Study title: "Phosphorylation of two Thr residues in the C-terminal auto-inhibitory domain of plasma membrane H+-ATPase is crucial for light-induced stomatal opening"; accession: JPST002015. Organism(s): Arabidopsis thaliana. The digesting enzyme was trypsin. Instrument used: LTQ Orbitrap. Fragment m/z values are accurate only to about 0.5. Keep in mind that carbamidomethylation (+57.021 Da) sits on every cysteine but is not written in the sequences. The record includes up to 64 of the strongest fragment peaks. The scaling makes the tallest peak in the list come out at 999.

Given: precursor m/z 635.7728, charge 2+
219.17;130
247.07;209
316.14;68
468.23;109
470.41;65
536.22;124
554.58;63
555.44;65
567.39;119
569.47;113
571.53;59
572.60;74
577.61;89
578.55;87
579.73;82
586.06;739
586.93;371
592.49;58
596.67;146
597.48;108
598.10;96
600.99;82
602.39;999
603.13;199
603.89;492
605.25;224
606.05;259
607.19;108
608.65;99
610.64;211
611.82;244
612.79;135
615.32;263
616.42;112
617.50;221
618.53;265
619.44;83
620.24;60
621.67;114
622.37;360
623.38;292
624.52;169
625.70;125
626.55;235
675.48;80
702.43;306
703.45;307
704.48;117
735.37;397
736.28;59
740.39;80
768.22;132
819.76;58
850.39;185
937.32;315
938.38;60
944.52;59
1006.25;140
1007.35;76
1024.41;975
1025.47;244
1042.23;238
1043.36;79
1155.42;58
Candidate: M[Oxidation]VSSDLPNS[Phospho]PK
Confidence: 0.99
Modified residues: oxidation on M1 and phosphorylation on S9
Molecular formula: C49H84N13O22PS
Precursor error: -0.1 ppm
Intensity explained: 25%
Backbone bonds with an ion: 5 of 10
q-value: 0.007
Neutral mass: 1269.531 Da
Residues the ladder does not order: M1-V2, P7-K11
Peaks accounted for: {"1024.41": "y9", "735.37": "y6", "622.37": "y5", "937.32": "y8", "605.25": "y5-NH3", "247.07": "b2", "850.39": "y7", "219.17": "a2", "536.22": "b5", "316.14": "b3-H2O", "938.38": "y8 isotope", "736.28": "y6 isotope"}